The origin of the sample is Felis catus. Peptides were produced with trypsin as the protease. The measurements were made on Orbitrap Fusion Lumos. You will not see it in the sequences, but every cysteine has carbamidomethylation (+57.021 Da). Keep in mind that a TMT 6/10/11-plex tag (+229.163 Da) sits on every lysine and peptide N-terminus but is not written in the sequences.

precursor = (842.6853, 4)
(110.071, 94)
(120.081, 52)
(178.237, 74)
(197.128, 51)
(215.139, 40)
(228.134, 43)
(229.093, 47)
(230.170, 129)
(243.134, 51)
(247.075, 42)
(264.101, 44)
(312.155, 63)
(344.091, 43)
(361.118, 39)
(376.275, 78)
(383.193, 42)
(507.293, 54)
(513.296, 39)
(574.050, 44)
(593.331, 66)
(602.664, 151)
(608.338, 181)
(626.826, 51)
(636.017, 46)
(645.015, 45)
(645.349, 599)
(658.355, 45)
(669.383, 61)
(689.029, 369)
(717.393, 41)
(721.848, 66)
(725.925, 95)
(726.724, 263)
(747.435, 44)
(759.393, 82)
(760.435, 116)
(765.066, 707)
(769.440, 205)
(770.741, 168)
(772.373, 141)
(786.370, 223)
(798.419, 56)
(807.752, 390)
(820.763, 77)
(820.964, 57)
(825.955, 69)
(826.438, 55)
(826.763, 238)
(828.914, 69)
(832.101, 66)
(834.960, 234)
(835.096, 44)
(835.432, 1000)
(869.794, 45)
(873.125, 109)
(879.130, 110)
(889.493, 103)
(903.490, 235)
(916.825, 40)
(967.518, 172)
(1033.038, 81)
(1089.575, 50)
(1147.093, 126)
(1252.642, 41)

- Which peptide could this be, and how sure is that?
  VAHAKEENLSMHQMLDQTLLELNNM [99%]

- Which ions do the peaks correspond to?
  765.07: b16+++
645.35: b13+++
807.75: b17+++
689.03: b14+++
726.72: b15+++
903.49: b12++
834.96: b11++
769.44: b10++
967.52: b13++
602.66: b12+++
230.17: cleaved tag
1147.09: b16++
760.44: b10-H2O++
879.13: b19+++
725.93: b9++
110.07: imm(H)
1033.04: b14++
825.96: b11-H2O++
669.38: b8++
243.13: int. LE
197.13: int. TL-H2O
1089.58: b15++
229.09: int. NN
264.10: y2
228.13: int. NL
247.08: y2-NH3
1252.64: b18-H2O++
916.83: b20+++
215.14: int. TL
361.12: y3-NH3
513.30: b10+++

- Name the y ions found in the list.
  y2.

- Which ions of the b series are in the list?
  b8, b9, b10, b11, b12, b13, b14, b15, b16, b17, b19 and b20.

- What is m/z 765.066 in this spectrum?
  m/z 765.066 is due to b16+++, that is, the first 16 residues (VAHAKEENLSMHQMLD), charge 3+.